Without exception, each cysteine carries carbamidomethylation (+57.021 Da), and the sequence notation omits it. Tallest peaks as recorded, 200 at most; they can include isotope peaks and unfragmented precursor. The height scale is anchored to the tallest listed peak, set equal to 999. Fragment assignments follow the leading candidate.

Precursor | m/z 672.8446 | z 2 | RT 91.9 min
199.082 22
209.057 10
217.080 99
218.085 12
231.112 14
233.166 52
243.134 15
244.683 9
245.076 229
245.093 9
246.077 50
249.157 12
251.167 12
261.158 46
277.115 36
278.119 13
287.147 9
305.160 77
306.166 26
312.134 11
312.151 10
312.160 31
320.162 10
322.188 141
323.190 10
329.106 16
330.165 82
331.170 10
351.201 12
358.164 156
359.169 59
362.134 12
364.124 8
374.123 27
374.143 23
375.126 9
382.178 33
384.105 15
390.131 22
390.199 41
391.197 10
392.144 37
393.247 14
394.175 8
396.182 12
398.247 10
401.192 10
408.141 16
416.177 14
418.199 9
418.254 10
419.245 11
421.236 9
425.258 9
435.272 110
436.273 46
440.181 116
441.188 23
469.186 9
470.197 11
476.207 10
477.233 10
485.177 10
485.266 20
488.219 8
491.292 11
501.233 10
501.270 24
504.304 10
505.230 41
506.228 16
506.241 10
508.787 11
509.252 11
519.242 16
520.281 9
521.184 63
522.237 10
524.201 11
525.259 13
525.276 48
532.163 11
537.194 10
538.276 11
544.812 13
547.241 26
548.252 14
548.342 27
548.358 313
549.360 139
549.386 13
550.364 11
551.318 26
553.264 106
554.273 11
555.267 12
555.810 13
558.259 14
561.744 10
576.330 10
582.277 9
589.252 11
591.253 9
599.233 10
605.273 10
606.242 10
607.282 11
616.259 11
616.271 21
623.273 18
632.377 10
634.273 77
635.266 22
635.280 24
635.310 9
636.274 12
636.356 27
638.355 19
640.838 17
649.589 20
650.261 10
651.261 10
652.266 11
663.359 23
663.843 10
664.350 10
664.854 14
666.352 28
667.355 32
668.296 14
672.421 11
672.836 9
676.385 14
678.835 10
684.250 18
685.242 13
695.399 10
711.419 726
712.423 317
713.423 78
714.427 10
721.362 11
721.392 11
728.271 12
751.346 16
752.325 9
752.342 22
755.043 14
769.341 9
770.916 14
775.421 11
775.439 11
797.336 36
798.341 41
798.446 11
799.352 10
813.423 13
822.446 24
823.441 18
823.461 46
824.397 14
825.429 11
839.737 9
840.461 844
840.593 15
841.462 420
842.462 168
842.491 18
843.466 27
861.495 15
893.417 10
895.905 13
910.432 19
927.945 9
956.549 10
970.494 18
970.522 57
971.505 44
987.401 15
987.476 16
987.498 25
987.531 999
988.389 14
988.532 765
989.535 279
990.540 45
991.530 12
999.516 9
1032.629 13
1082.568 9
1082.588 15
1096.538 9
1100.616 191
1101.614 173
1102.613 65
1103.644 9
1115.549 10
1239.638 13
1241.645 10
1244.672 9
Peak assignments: 987.531 y7, 840.461 y6, 988.532 y7 M+1, 711.419 y5, 841.462 y6 M+1, 712.423 y5 M+1, 548.358 y4, 989.535 y7 M+2, 245.076 b2, 1100.616 y8, 1101.614 y8 M+1, 842.462 y6 M+2, 358.164 b3, 322.188 y2, 549.360 y4 M+1, 440.181 int(FEY), 435.272 y3, 553.264 int(IFEY), 217.080 a2, 330.165 a3, 713.423 y5 M+2, 305.160 y2-NH3, 634.273 b5, 1102.613 y8 M+2, 359.169 b3 M+1, 233.166 int(IF-CO), 246.077 b2 M+1, 436.273 y3 M+1, 261.158 int(IF), 990.540 y7 M+3, 505.230 b4, 797.336 b6, 843.466 y6 M+3, 306.166 y2-NH3 M+1, 822.446 y6-H2O, 635.280 b5 M+1, 441.188 int(FEY) M+1, 485.266 y7-H2O^2+, 970.494 y7-NH3, 519.242 int(EIFE), 243.134 int(EI), 664.854 p-H2O^2+ M+2, 218.085 a2 M+1, 554.273 int(IFEY) M+1, 550.364 y4 M+2, 616.259 b5-H2O, 664.350 p-H2O^2+ M+1, 323.190 y2 M+1, 663.843 p-H2O^2+, 714.427 y5 M+3, 331.170 a3 M+1, 477.233 a4, 769.341 a6
Best match: DEIFEYIIFR (confidence 99%)
Chemical formula: C65H93N13O18 | Calculated mass: 1343.6762 Da | Mass error: -1.1 ppm | Matched intensity: 76% | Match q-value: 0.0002 | Measured neutral mass: 1343.675 Da | Stretches of unproven order: D1-E2, F9-R10

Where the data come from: The biological material was derived from Adineta vaga. Sample conditions: material: whole animal soluble protein extract. Proteolytic enzyme: trypsin. The instrument in this experiment was timsTOF Pro.